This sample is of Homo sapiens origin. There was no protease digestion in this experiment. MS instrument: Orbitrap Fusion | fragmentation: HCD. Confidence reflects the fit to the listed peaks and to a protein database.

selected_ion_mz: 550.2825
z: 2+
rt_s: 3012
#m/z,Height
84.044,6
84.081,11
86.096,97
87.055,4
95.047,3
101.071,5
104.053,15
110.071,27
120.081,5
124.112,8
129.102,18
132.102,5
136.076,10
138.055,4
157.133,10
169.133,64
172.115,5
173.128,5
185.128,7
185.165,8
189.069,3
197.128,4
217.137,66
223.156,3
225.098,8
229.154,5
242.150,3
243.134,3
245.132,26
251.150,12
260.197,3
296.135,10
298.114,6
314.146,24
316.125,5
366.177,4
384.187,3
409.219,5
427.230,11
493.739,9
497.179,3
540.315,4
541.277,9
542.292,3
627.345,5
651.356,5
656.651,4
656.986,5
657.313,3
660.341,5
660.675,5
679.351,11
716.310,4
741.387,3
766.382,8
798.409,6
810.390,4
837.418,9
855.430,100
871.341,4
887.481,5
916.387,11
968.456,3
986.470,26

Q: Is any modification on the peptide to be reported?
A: Nope.

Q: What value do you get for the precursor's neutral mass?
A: 1098.550 Da = 2 × (m/z − 1.00728).

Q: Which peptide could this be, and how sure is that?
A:
1) IMGGNSILHSA: 99%

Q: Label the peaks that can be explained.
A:
ion	m/z
y9	855.430
Imm-L/I	86.096
a2	217.137
Imm-H	110.071
b2	245.132
y10	986.470
y3	314.146
Imm-M	104.053
LH internal	251.150
y4	427.230
y3-H2O	296.135
y9-H2O	837.418
prec-H2O^2	541.277
y10^2	493.739
HS internal	225.098
y8	798.409
y6	627.345
y4-H2O	409.219
GGNS internal	316.125
Imm-N	87.055
y5	540.315
y7	741.387
LH-CO internal	223.156
MG internal	189.069
y10-H2O	968.456

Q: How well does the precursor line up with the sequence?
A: theoretical_mz=550.2819; error=+1.2 ppm.

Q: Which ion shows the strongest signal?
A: m/z 855.430 is y9: the last 9 residues (GGNSILHSA), charge 1+.